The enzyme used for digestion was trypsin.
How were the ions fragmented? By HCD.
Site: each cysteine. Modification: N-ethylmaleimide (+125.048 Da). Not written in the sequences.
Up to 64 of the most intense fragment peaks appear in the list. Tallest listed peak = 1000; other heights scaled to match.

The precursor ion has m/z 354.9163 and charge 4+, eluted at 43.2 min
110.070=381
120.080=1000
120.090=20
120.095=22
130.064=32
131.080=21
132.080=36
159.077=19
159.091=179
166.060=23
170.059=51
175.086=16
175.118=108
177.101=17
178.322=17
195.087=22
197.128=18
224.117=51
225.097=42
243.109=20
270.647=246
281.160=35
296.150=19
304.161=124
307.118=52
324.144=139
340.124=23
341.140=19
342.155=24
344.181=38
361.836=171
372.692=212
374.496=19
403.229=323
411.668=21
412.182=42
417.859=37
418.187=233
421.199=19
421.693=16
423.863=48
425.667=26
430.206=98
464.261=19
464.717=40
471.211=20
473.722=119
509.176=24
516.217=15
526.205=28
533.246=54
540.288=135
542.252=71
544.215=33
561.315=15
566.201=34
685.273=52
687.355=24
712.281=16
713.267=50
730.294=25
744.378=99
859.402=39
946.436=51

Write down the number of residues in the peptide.
11 residues long.

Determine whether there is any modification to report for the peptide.
Affirmative: deamidation on N5.

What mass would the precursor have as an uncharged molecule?
From (m/z − 1.00728) × 4 we get 1415.636 Da.

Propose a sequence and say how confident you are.
FWHSN(+0.98)GFHVER 0.99

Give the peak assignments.
110.070 imm. H, 120.080 imm. F, 159.091 imm. W, 175.118 y1, 225.097 internal-HS, 270.647 y4++, 296.150 internal-WH-CO, 304.161 y2, 324.144 internal-WH, 340.124 internal-HSN(+0.98), 342.155 internal-GFH, 344.181 y5++, 361.836 y9+++, 372.692 y6++, 403.229 y3, 421.199 y7-H2O++, 421.693 y7-NH3++, 423.863 y10+++, 430.206 y7++, 464.717 y8-H2O++, 471.211 b3, 473.722 y8++, 526.205 internal-WHSN(+0.98), 533.246 y9-H2O++, 540.288 y4, 542.252 y9++, 687.355 y5, 712.281 b6-H2O, 713.267 b6-NH3, 730.294 b6, 744.378 y6, 859.402 y7, 946.436 y8